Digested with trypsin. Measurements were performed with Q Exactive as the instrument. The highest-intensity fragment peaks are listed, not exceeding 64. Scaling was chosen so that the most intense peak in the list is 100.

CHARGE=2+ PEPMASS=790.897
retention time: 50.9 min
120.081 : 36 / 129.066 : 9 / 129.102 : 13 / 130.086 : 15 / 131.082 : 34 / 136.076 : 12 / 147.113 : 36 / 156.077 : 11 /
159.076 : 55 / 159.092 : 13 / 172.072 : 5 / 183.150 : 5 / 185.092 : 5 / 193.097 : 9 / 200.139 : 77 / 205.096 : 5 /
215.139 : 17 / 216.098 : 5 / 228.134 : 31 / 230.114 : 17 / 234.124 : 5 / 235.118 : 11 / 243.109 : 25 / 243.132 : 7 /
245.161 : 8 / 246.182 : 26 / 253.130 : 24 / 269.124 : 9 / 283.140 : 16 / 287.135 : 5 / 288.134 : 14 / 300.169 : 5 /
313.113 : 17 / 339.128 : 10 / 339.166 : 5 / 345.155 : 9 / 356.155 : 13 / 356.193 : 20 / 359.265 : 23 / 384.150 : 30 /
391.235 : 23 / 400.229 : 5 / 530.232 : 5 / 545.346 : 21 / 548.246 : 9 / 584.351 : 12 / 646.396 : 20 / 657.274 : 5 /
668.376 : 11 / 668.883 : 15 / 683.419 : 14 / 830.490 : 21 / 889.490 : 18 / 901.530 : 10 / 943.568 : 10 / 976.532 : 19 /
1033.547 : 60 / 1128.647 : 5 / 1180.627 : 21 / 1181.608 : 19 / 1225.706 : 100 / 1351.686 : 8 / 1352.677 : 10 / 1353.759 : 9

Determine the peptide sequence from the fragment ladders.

Precursor record: m/z 790.897 | charge 2+ | neutral mass 1579.779 Da.

Reading the y ions from the C-terminus, with water plus a proton (19.018) as the start:
y1 147.113: +128.095 = K
y2 246.182: +99.069 = V
y3 359.265: +113.083 = L/I
y4 545.346: +186.081 = W
y5 646.396: +101.050 = T
y7 889.490: +243.094 = possibly D + Q, or E + N, or G + W (order not shown)
y8 976.532: +87.042 = S
y9 1033.547: +57.015 = G
y10 1180.627: +147.080 = F
y12 1351.686: +171.059 = possibly G + N (order not shown)
From the last y ion to the whole peptide (MH+): 229.10 = possibly Q + T (order not shown)

The b ions, taken from the N-terminus, build up from a proton (1.007):
b2 159.076: +158.069 = possibly A + S, or G + T (order not shown)
b3 230.114: +71.038 = A
b4 287.135: +57.021 = G
b6 548.246: +261.111 = possibly F + N (order not shown)

Given the precursor mass, the b ion at 287.135 and the y ion at 1180.627 break bonds that are 114.03 apart: N

Partial sequence: [158.069 Da]AGNFGS[243.094 Da]TWLVK. I and L are not distinguished.

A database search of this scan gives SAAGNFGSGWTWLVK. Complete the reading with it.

158.069 Da is SA, whose residues add up to 158.069.
243.094 Da is GW, whose residues add up to 243.101.
Total: 1579.778 Da calculated, 1579.779 Da from the precursor.

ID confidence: firm
Fragment matches: y(9) at 1033.55; b(2) at 159.08; immonium F at 120.08; y(1) at 147.11; a(2) at 131.08; b(5)-NH3 at 384.15; y(2) at 246.18; internal AGN at 243.11; y(3) at 359.27; y(10) at 1180.63; y(4) at 545.35; y(5) at 646.40; y(8) at 976.53; y(7) at 889.49; b(3) at 230.11; y(1)-NH3 at 130.09; internal WT at 288.13; y(1)-H2O at 129.10; immonium W at 159.09; b(6) at 548.25; b(4)-H2O at 269.12; internal AG at 129.07; internal GWT at 345.16; y(12) at 1351.69; b(4) at 287.14; b(6)-H2O at 530.23; internal WL at 300.17; internal GN at 172.07; internal FG at 205.10